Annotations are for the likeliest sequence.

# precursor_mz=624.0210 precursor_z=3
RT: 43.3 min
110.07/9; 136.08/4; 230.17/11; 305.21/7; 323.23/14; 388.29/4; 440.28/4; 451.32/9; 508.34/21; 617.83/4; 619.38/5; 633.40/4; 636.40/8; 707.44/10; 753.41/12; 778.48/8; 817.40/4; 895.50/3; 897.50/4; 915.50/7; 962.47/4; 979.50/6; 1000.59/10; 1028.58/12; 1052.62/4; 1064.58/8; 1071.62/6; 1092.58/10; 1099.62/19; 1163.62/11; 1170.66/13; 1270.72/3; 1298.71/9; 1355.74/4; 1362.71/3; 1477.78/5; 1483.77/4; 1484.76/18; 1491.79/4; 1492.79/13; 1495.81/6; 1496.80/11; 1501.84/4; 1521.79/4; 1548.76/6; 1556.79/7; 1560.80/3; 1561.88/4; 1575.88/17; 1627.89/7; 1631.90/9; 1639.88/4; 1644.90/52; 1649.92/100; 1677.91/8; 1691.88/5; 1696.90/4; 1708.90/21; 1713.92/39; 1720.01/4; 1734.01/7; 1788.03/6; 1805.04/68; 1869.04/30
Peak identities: 451.32 -> y1 +K(tmtpro) | 508.34 -> y2 +G | 636.40 -> y3 +Q | 707.44 -> y4 +A | 778.48 -> y5 +A | 979.50 -> b6 | 1092.58 -> b7 +L | 1163.62 -> b8 +A | 617.83 -> b9^2+ +A | 1362.71 -> b10 +Q | 619.38 -> y3-17 | 915.50 -> b6-64 | 962.47 -> b6-17 | 1028.58 -> b7-64 | 1099.62 -> b8-64 | 1170.66 -> b9-64 | 1298.71 -> b10-64 | 1355.74 -> b11-64 | 633.40 -> a3 | 1064.58 -> a7 | 305.21 -> intact tag
Sequence: (tmtpro)-RAEM(ox)NGLAAQGK(tmtpro)
Est. probability: 90%
Modifications: a TMTpro tag on the N-terminus, oxidation on M4 and a TMTpro tag on K12 | Elemental formula: C66[13C]14H138N20[15N]4O24S | Cleavages seen: 6 of 11 | Protein: Fructose-bisphosphate aldolase C (Aldoc, P09117) | Protein positions: 331-342 | Residues whose order the peaks leave open: R1-G6

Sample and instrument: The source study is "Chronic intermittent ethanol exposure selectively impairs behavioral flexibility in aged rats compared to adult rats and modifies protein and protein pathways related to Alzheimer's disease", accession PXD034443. Biological source: Rattus norvegicus. Conditions of this sample: material: hippocampus; time: young adult (8 weeks old at start); tmt mix: ethanol gavage and water gavage rats; fraction: 5. Protease: trypsin. Instrument | Q Exactive HF.